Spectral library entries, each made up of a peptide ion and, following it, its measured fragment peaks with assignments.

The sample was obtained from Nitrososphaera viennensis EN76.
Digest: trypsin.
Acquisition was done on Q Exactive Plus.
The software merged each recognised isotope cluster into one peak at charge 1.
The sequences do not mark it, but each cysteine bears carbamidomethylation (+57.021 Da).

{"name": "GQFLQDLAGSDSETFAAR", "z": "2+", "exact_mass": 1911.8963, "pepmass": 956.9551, "data": [[147.113,11],[169.061,10,"b2-NH3+"],[175.119,11,"y1+"],[186.087,55,"b2+"],[197.128,3],[199.180,5],[215.139,4],[223.402,3],[227.176,2],[229.118,2,"int. DL"],[233.165,7,"int. FL-CO"],[242.150,43,"int. LQ"],[243.132,2],[244.093,8,"int. QD"],[246.156,5,"y2+"],[258.108,4],[260.197,14],[261.159,6,"int. FL"],[285.156,2],[288.135,3],[317.194,10,"y3+"],[327.238,3],[333.156,58,"b3+"],[341.146,2],[343.198,2],[355.235,4],[357.178,10,"int. LQD"],[371.192,9],[373.281,13],[389.217,7,"int. QFL"],[401.221,3],[416.185,2],[418.244,6,"a4+"],[446.240,11,"b4+"],[454.227,2],[456.285,2],[504.247,6,"int. FLQD"],[557.277,2,"b5-NH3+"],[565.311,7,"y5+"],[671.313,2,"b6-H2O+"],[672.305,2,"b6-NH3+"],[781.381,16,"y7+"],[827.975,2],[896.412,7,"y8+"],[983.444,16,"y9+"],[1022.448,5,"y10-H2O+"],[1040.461,100,"y10+"],[1042.097,2],[1042.616,2],[1111.502,80,"y11+"],[1142.133,3],[1224.582,36,"y12+"],[1257.693,8],[1258.179,3],[1314.243,2],[1339.613,65,"y13+"],[1450.646,12,"y14-NH3+"],[1467.672,15,"y14+"],[1468.660,19],[1580.753,6,"y15+"],[1581.785,5],[1727.832,3,"y16+"],[2154.229,14],[2384.304,11]]}
Probability correct: 98%

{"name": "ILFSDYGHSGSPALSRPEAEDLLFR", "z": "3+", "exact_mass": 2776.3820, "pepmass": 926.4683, "data": [[199.181,26,"a2+"],[201.124,2,"int. LS"],[203.102,2],[223.092,2],[227.175,26,"b2+"],[231.097,2],[259.094,1],[275.117,1],[292.130,3],[303.112,8],[305.160,1,"y2-NH3+"],[311.174,1],[332.123,1,"int. FSD-H2O"],[350.134,6,"int. FSD"],[360.141,6],[374.243,2,"b3+"],[548.356,26,"y4+"],[558.290,1,"b5-H2O+"],[559.297,2],[576.304,3,"b5+"],[663.384,2,"y5+"],[701.381,9],[772.417,1],[773.396,5],[796.382,1,"b7+"],[843.468,2],[844.459,2],[845.070,1],[863.456,2,"y7+"],[889.437,7],[904.442,1],[905.463,2],[914.500,2],[918.515,2],[933.449,5,"b8+"],[986.543,1],[987.540,1],[1089.560,5,"y9+"],[1194.073,2,"y22-NH3++"],[1202.593,13],[1276.123,14,"y23++"],[1333.657,2],[1613.866,12,"y14+"],[1688.837,4,"b16+"],[1757.915,34,"y16+"],[1844.953,54,"y17+"],[1852.010,100],[1982.009,38,"y18+"],[2039.031,59,"y19+"],[2202.092,41,"y20+"],[2230.045,11,"b21+"],[2317.136,15,"y21+"],[2404.154,42,"y22+"],[2551.222,75,"y23+"],[2664.311,17,"y24+"],[2759.395,15],[2778.412,23]]}
Probability correct: 99%

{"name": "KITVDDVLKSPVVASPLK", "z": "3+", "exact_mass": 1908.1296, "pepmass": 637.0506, "data": [[147.113,18,"y1+"],[157.097,3,"int. SP-CO"],[169.134,13,"int. PV-CO"],[171.113,7,"int. VA"],[173.128,7,"int. TV-CO"],[183.150,4,"int. PL-CO"],[185.092,4,"int. SP"],[185.128,2],[197.129,11,"int. PV"],[197.165,20],[201.124,7,"int. TV"],[211.145,2,"int. PL"],[215.138,3,"int. IT"],[223.044,2],[224.176,4,"b2-H2O+"],[225.159,5,"b2-NH3+"],[242.186,18,"b2+"],[260.196,3,"y2+"],[284.161,3,"int. SPV"],[296.197,6,"int. PVV"],[330.129,9,"int. VDD"],[357.250,39,"y3+"],[429.194,2],[431.177,7,"int. TVDD"],[443.217,3],[444.283,15,"y4+"],[449.274,2,"y9++"],[454.267,9,"int. PVVAS"],[502.254,2],[512.234,8],[513.319,2,"y10++"],[515.318,17,"y5+"],[530.245,5],[541.306,2],[544.256,3],[550.322,3,"b10++"],[557.327,2,"b5+"],[614.387,32,"y6+"],[625.315,3],[643.331,5],[672.356,16,"b6+"],[713.458,12,"y7+"],[734.929,4],[743.426,5,"a7+"],[754.399,3,"b7-NH3+"],[771.426,19,"b7+"],[783.955,2,"y15++"],[810.508,100,"y8+"],[812.504,3],[822.430,2],[835.477,3],[856.513,8,"a8+"],[858.459,8],[867.506,3],[879.521,2,"y9-H2O+"],[884.507,24,"b8+"],[897.540,78,"y9+"],[901.543,2],[1025.636,30,"y10+"],[1099.634,2,"b10+"],[1138.720,11,"y11+"],[1351.212,2],[1667.966,32,"y16+"],[1781.030,7,"y17+"]]}
Probability correct: 99%